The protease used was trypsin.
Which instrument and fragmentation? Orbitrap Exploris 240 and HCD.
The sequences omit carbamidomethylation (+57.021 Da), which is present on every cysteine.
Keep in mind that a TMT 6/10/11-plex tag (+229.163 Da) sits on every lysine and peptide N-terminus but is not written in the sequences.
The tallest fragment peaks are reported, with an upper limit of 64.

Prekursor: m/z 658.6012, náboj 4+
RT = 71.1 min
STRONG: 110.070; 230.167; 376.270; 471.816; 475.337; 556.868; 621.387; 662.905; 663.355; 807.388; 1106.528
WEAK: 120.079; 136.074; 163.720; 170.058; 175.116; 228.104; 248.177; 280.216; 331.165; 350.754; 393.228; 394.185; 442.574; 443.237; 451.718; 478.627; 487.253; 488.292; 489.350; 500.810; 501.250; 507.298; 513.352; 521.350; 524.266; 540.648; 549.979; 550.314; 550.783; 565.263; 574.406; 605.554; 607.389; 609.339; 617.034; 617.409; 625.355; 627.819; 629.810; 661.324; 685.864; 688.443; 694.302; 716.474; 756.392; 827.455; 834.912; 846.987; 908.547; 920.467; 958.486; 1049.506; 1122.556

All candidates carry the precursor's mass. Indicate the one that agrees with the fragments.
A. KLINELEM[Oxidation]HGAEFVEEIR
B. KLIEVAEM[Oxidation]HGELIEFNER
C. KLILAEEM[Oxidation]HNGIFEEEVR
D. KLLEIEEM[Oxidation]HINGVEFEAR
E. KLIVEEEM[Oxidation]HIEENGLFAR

Answer: B

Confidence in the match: 0.99
Interpreted peaks: 110.07: immonium H; 120.08: immonium F; 175.12: y1; 230.17: intact tag; 350.75: b2 2+; 471.82: b4 2+; 521.35: b5 2+; 556.87: b6 2+; 565.26: y4; 621.39: b7 2+; 694.30: y5; 807.39: y6; 920.47: y7; 1049.51: y8; 1106.53: y9